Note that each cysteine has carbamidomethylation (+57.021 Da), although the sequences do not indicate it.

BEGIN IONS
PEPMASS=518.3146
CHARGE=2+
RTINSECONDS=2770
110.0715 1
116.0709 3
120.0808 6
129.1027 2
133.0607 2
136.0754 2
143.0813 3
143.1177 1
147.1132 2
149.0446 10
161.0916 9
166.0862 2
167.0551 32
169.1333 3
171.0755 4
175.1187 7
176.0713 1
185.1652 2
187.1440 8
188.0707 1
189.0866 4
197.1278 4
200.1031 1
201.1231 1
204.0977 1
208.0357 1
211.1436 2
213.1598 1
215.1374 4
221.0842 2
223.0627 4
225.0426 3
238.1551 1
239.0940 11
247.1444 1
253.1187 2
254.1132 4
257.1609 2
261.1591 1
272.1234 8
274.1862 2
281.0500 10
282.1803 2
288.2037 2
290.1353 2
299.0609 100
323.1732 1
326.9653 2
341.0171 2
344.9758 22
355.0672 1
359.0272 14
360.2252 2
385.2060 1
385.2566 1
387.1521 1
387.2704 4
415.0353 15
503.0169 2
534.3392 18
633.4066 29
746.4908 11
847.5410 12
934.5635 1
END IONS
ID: TSTIVFLVR
ID confidence: high
Modifications: none
Elemental formula: C48H82N12O13
Peptide ends: one end was not made by the enzyme
Order taken from the database: none
Ions assigned: 633.4066: y5 | 534.3392: y4 | 847.5410: y7 | 746.4908: y6 | 161.0916: a2 | 272.1234: b3-H2O | 175.1187: y1 | 120.0808: immonium F | 189.0866: b2 | 171.0755: b2-H2O | 387.2704: y3 | 360.2252: internal IVF | 290.1353: b3 | 274.1862: y2 | 257.1609: y2-NH3 | 934.5635: y8 | 385.2060: b4-H2O

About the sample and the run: Digestion of the proteins employed trypsin. Which instrument and fragmentation? Q Exactive and HCD.